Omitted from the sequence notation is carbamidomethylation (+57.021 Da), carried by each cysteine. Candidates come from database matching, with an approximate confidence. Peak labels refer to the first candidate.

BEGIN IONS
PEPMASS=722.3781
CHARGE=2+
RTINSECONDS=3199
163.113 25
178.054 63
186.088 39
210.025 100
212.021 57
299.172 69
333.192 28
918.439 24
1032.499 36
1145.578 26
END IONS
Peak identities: 333.192 = y2 +WK, 918.439 = y7, 1032.499 = y8 +N, 1145.578 = y9 +I, 186.088 = b2 +NA, 299.172 = b3 +L
First choice: NALINDELVEWK
Posterior probability: 0.90
PTMs: none
Chemical formula: C65H102N16O21
Share of listed intensity explained: 48%
Bond coverage: 5 of 11
Source protein: Signal transducer and activator of transcription 1-alpha/beta (STAT1, P42224)
Species: Homo sapiens
Precursor neutral mass: 1442.742 Da
Order not fixed by the main ion series: N1-A2, D6-E10, W11-K12

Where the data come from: The proteins were cleaved with trypsin. How were the spectra acquired? On Q Exactive, using HCD.